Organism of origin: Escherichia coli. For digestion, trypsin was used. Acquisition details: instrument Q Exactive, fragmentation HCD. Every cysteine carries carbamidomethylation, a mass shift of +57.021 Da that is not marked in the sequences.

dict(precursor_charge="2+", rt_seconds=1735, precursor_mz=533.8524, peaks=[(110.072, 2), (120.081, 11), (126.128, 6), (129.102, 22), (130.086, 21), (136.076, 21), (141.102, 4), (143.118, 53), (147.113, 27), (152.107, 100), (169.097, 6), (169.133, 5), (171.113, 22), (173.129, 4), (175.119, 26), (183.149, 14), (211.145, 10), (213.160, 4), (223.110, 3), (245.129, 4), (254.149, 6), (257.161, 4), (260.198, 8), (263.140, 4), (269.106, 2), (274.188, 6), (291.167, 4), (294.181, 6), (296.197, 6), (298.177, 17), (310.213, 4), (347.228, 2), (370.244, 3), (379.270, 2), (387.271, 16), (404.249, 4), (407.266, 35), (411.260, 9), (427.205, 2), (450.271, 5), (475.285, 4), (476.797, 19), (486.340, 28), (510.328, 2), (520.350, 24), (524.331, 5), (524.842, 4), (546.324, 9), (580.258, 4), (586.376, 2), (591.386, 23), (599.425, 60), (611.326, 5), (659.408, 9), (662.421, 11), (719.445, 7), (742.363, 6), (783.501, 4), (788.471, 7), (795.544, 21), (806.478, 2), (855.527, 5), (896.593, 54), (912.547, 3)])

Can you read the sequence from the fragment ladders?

The precursor is at m/z 533.8524, its charge is 2+, and its neutral mass is 1065.690 Da.

y ladder from the C-terminus, baseline water + proton = 19.018:
y1 175.119: +156.101 = R
y2 274.188: +99.069 = V
y3 387.271: +113.083 = L/I
y4 486.340: +99.069 = V
y5 599.425: +113.085 = L/I
y? 795.544: +196.119 = maybe P + V; order not shown
y? 896.593: +101.049 = T
How far from the last y ion to MH+? 170.10 = maybe A + V, or G + L/I; order not shown

That gives (170.10 Da)T(196.119 Da)LVLVR; these steps do not settle the rest. Leu and Ile weigh the same, so both are written L.

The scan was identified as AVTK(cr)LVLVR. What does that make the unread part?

170.10 = AV (calculated 170.106)
196.119 = K(cr) (calculated 196.121)
Whole peptide: calculated 1065.691 Da, measured 1065.690.

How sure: very high
Fragment annotation:
m/z 143.118: a2
m/z 171.113: b2
m/z 175.119: y1
m/z 254.149: b3-H2O
m/z 257.161: y2-NH3
m/z 274.188: y2
m/z 370.244: y3-NH3
m/z 387.271: y3
m/z 411.260: int TK(cr)L
m/z 450.271: b4-H2O
m/z 486.340: y4
m/z 510.328: int VTK(cr)L
m/z 599.425: y5
m/z 662.421: b6-H2O
m/z 795.544: y6
m/z 896.593: y7